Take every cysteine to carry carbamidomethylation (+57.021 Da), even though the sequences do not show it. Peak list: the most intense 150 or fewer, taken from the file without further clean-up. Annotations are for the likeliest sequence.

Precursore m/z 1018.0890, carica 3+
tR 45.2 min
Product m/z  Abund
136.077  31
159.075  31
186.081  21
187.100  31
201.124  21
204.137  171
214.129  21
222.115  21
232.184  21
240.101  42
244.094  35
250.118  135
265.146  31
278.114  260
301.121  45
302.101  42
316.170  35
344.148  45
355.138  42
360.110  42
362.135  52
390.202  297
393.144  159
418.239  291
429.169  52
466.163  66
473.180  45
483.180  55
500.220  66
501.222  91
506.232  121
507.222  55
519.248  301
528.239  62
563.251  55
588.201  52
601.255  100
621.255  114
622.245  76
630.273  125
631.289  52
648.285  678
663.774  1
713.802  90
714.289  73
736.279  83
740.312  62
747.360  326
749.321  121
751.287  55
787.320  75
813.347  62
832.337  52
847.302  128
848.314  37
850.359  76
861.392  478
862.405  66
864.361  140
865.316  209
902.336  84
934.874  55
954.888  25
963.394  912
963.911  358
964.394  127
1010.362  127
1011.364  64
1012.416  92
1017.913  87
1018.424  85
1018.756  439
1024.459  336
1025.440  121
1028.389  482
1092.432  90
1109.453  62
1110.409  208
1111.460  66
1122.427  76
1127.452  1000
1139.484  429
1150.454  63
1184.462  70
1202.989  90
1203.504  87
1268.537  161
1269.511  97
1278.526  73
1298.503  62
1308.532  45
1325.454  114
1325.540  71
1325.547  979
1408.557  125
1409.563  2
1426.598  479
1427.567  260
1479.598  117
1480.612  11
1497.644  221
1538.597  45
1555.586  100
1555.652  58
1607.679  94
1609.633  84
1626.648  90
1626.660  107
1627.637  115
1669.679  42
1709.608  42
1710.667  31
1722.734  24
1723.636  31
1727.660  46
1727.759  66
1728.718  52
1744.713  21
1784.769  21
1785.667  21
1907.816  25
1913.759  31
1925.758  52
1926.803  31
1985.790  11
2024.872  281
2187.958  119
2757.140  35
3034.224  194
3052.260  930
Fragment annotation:
- 204.137: y2
- 390.202: y4
- 519.248: y5
- 648.285: y6
- 747.360: y7
- 861.392: y8
- 1024.459: y9
- 1139.484: y10
- 1268.537: y11
- 1325.547: y12
- 1426.598: y13
- 713.802: y13++
- 1497.644: y14
- 749.321: y14++
- 813.347: y15++
- 934.874: y17++
- 963.394: y18++
- 2024.872: y19
- 2187.958: y20
- 278.114: b2
- 393.144: b3
- 506.232: b4
- 621.255: b5
- 736.279: b6
- 865.316: b7
- 1028.389: b8
- 1127.452: b9
- 1184.462: b10
- 1298.503: b11
- 1427.567: b12
- 1626.660: b14
- 1913.759: b17
- 501.222: y5-H2O
- 630.273: y6-H2O
- 1308.532: y12-NH3
- 1479.598: y14-H2O
- 740.312: y14-H2O++
- 1607.679: y15-H2O
- 1907.816: y18-H2O
- 954.888: y18-NH3++
- 1150.454: y21-NH3++
- 2757.140: y25-H2O
- 847.302: b7-H2O
- 1010.362: b8-H2O
- 1109.453: b9-H2O
- 1110.409: b9-NH3
- 1538.597: b13-NH3
- 1609.633: b14-NH3
- 1710.667: b15-NH3
- 250.118: a2
- 1012.416: precursor-NH3+++
- 3052.260: precursor
- 159.075: internal-TG
- 244.094: internal-NE
- 302.101: internal-GED
- 344.148: internal-DLD
- 136.077: Imm-Y
- 1011.364: b8-H2O iso1
- 1480.612: y14-H2O iso1
Suggested sequence: NYDLDDEYVGNEQATGEDYNVEEGEGK, probability 99%
Modifications: none
Molecular formula: C127H182N32O56
Theoretical neutral mass: 3051.2377 Da
Bond coverage: 23 of 26

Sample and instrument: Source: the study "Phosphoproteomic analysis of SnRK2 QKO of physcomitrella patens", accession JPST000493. Sample conditions: organism: Physcomitrella patens. Protease for the digest: trypsin. The instrument used was TripleTOF 5600.